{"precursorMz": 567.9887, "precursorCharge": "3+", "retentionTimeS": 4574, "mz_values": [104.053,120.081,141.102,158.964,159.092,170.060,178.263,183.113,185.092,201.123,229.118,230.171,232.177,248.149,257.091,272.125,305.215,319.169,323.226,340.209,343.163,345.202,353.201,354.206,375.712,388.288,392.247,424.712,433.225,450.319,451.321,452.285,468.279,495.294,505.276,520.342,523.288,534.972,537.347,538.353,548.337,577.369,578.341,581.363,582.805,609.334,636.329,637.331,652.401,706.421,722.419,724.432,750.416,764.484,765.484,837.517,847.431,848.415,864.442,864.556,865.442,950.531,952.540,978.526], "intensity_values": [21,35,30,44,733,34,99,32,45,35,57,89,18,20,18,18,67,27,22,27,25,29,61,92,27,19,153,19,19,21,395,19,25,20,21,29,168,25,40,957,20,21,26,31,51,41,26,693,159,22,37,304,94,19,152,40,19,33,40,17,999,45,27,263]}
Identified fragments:
- y1 +K[TMTpro], 451.321
- y2 +S, 538.353
- y3 +W, 724.432
- y4 +L, 837.517
- y5 +D, 952.540
- b1 +[TMTpro]-S, 392.247
- b2 +M, 523.288
- b3 +N, 637.331
- b4 +I, 750.416
- b5 +D, 865.442
- b6 +L, 978.526
- y2-H2O, 520.342
- y3-H2O, 706.421
- y3-NH3++, 354.206
- b2-H2O, 505.276
- b5-H2O, 847.431
- b5-NH3, 848.415
- a2, 495.294
- a3, 609.334
- a4, 722.419
- a6, 950.531
- internal ID-CO, 201.123
- internal ID, 229.118
- internal NID, 343.163
- M immonium, 104.053
- W immonium, 159.092
- cleaved tag, 305.215
Putative peptide: [TMTpro]-SMNIDLWSK[TMTpro], firm
Theoretical neutral mass: 1700.9417 Da | Matched intensity: 79% | Bond coverage: 8 of 8 | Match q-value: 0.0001 | Source protein: Leucine-rich PPR motif-containing protein, mitochondrial (Lrpprc, Q6PB66) | Residues: 550-558 | Order not fixed by the main ion series: none

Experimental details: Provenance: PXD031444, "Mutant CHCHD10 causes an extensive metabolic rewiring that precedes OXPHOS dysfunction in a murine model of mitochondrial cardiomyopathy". Organism of origin: Mus musculus. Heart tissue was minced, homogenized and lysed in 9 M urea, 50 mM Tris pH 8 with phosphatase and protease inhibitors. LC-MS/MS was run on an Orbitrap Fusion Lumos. Sample conditions: material: heart. The protein sample was treated with trypsin for digestion. Acquired on Orbitrap Fusion Lumos with HCD.